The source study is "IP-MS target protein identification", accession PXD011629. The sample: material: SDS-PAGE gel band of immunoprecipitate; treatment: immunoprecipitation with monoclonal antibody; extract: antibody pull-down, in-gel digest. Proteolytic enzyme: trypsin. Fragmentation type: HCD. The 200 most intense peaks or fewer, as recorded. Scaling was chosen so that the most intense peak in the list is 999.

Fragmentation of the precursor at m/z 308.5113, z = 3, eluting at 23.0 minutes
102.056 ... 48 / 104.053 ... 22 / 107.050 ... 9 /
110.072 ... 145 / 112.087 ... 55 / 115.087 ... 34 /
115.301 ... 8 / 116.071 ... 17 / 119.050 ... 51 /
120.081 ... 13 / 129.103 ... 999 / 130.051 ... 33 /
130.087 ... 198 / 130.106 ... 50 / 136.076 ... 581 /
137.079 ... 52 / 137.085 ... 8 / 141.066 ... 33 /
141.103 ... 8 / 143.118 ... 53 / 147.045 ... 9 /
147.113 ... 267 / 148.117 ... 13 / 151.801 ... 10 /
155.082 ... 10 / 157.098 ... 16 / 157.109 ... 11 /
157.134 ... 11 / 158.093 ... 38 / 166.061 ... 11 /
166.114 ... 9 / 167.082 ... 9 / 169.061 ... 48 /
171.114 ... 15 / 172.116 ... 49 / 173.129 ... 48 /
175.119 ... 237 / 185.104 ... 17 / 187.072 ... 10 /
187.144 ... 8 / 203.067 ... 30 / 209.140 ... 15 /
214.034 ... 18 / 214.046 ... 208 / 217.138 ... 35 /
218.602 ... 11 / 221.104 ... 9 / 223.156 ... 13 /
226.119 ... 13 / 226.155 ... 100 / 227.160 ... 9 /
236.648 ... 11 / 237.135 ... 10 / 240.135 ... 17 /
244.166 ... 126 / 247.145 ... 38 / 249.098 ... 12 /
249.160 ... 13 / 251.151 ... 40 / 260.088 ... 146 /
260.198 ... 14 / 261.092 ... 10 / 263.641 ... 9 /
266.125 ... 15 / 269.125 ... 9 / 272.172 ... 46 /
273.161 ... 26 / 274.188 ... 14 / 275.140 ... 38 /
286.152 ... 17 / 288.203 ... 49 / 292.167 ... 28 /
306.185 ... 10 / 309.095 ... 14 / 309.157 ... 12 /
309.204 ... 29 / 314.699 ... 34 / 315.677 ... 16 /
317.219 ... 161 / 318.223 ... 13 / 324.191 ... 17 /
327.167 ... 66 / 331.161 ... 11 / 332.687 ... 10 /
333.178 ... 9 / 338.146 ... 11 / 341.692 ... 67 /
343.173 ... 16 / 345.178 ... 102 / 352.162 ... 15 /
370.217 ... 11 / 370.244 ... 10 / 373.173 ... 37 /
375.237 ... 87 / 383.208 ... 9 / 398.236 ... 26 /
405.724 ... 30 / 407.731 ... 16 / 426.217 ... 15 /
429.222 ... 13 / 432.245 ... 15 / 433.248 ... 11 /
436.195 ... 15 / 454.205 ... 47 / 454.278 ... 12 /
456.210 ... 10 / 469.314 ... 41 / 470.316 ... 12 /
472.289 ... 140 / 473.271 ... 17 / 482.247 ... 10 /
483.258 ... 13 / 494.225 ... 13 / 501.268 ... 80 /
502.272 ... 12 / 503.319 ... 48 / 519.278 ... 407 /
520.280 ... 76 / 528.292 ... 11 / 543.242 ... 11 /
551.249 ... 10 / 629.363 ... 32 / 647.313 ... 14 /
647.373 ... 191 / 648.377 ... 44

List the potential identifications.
{"IYKSDGIK": "99%"}

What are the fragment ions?
129.103	y1-H2O
136.076	Imm-Y
519.278	y5
147.113	y1
130.087	y1-NH3
647.373	y6
317.219	y3
260.088	internal SDG
501.268	y5-H2O
520.280	y5+i
137.079	Imm-Y+i
130.106	y1-H2O+i
648.377	y6+i
373.173	internal SDGI
629.363	y6-H2O
405.724	y7(2+)
324.191	y6(2+)
315.677	y6-NH3(2+)
432.245	y4
260.198	y2
494.225	internal YKSD
318.223	y3+i
249.160	a2
148.117	y1+i
502.272	y5-H2O+i
331.161	internal KSD
261.092	internal SDG+i

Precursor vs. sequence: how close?
Compared with the calculated m/z (308.5114), the error amounts to -0.3 ppm.

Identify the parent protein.
ADP/ATP translocase 2 (SLC25A5, P05141, Homo sapiens), residues 164 to 171.

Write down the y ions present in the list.
y1, y2, y3, y4, y5, y6 and y7.

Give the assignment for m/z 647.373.
The peak at m/z 647.373 belongs to y6, i.e. the last 6 residues (KSDGIK), charge 1+.